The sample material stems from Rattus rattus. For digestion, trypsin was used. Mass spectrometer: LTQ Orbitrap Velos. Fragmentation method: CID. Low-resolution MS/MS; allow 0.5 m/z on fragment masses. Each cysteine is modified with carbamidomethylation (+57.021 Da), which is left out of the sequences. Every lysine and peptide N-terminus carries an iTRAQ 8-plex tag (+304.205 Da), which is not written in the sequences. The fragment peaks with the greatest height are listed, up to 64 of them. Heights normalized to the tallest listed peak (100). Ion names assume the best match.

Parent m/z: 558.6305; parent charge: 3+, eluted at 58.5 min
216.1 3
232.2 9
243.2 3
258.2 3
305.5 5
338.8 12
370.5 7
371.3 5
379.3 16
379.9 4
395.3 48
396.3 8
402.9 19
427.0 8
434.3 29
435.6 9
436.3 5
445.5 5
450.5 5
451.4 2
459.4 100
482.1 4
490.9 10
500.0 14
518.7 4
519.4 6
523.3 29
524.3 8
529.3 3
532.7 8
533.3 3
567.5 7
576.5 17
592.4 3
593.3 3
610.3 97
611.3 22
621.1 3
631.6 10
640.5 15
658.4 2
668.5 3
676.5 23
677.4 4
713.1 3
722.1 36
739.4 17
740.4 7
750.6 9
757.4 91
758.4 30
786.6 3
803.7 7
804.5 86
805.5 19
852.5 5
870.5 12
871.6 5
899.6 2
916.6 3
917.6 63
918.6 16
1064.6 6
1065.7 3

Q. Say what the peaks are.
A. 232.2 is y2 | 338.8 is b3^2 | 379.3 is y6^2 | 395.3 is y3 | 396.3 is y3 M+1 | 402.9 is b4^2 | 434.3 is b1 | 435.6 is y7^2 | 459.4 is b5^2 | 490.9 is y8-H2O^2 | 500.0 is y8^2 | 519.4 is a2 | 523.3 is y4 | 524.3 is y4 M+1 | 529.3 is b2-H2O | 576.5 is b7^2 | 592.4 is y5-H2O | 610.3 is y5 | 611.3 is y5 M+1 | 621.1 is y10^2 | 631.6 is b8-H2O^2 | 640.5 is b8^2 | 658.4 is b3-H2O | 676.5 is b3 | 677.4 is b3 M+1 | 722.1 is b9^2 | 739.4 is y6-H2O | 750.6 is b10^2 | 757.4 is y6 | 758.4 is y6 M+1 | 786.6 is b4-H2O | 804.5 is b4 | 805.5 is b4 M+1 | 852.5 is y7-H2O | 870.5 is y7 | 871.6 is y7 M+1 | 917.6 is b5 | 918.6 is b5 M+1 | 1064.6 is b6 | 1065.7 is b6 M+1

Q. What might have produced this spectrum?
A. ELEQLFSQYGR - 99%

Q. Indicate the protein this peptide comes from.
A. ELAV-like protein 4 (Elavl4, O09032, Rattus norvegicus), residues 152 to 162; number of other genes with the same peptide: 3.

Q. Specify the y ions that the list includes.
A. y2, y3, y4, y5, y6, y7, y8 and y10.